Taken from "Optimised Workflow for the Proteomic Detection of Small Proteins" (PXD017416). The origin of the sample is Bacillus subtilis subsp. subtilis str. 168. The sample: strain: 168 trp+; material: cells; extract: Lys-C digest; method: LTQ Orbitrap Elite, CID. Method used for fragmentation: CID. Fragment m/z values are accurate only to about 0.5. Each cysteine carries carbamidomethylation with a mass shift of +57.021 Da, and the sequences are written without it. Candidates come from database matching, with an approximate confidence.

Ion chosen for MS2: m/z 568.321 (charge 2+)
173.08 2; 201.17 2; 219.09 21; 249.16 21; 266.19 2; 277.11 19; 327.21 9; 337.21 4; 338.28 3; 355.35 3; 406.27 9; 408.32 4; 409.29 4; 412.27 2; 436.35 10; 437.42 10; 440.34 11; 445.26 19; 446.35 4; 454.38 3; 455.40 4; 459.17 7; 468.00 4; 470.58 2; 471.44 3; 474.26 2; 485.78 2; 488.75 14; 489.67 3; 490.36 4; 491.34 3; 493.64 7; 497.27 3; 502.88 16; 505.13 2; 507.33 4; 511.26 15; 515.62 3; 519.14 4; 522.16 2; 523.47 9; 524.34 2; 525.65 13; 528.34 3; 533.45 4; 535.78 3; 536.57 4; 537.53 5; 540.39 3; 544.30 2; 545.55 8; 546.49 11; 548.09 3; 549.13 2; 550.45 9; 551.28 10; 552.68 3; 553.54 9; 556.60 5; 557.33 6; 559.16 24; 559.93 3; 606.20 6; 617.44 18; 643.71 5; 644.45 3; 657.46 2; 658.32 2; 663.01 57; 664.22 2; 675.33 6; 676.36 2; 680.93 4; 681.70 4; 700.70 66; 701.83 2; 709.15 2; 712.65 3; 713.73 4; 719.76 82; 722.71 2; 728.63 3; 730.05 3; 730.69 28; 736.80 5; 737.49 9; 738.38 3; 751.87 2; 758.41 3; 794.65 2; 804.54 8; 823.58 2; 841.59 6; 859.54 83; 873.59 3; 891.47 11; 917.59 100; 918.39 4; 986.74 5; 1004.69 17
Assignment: YLEIREISL (firm)
Mods: none
Elemental formula: C52H86N12O16
Source protein: RNA polymerase sigma-H factor (sigH, P17869)
Taxon: Bacillus subtilis
What each peak is:
| m/z | ion |
|---|---|
| 201.17 | y2-18 |
| 219.09 | y2 |
| 249.16 | a2 |
| 277.11 | b2 |
| 406.27 | b3 |
| 502.88 | b8(2+) |
| 617.44 | y5 |
| 657.46 | b5-18 |
| 675.33 | b5 |
| 676.36 | b5 iso1 |
| 730.69 | y6 |
| 804.54 | b6 |
| 841.59 | y7-18 |
| 859.54 | y7 |
| 917.59 | b7 |
| 918.39 | b7 iso1 |
| 1004.69 | b8 |